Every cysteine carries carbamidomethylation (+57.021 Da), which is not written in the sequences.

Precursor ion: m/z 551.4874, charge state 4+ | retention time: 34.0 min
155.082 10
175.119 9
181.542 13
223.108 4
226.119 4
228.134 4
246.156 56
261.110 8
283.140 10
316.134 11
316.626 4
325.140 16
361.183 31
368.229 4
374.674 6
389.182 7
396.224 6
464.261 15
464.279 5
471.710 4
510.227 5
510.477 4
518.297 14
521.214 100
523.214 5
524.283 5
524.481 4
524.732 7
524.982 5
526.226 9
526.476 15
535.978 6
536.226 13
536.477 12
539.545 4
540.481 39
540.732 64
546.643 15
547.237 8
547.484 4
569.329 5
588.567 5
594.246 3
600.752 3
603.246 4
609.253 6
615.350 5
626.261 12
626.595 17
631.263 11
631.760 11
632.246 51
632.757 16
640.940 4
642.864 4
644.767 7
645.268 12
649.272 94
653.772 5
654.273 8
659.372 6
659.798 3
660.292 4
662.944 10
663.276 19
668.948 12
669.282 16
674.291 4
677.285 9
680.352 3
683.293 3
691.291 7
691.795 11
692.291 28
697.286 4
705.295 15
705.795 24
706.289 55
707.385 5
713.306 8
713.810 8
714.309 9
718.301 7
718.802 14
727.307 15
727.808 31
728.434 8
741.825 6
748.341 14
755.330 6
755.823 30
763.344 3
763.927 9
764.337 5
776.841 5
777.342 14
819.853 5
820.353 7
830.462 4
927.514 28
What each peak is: 175.119 -> y1, 246.156 -> y2, 361.183 -> y3, 521.214 -> y4, 261.110 -> y4++, 649.272 -> y5, 325.140 -> y5++, 748.341 -> y6, 374.674 -> y6++, 603.246 -> y15+++, 640.940 -> y16+++, 155.082 -> b2, 283.140 -> b3, 396.224 -> b4, 680.352 -> b6, 631.263 -> y5-H2O, 632.246 -> y5-NH3, 316.134 -> y5-H2O++, 316.626 -> y5-NH3++, 523.214 -> b9-H2O++, 368.229 -> a4
Candidates, best first:
  GPQLFHM[Oxidation]DPSGTFVQCDAR plus an aluminium ion in place of three protons (+23.958 Da), site not determined 90%
Neutral mass: 2201.920 Da

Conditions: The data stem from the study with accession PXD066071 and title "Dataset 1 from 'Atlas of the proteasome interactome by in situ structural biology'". In terms of species, the sample is from Homo sapiens. The sample: treatment: in situ SDA crosslinking with UV; fraction: SEC fraction 8. Enzyme: trypsin. Acquisition was done on Orbitrap Eclipse.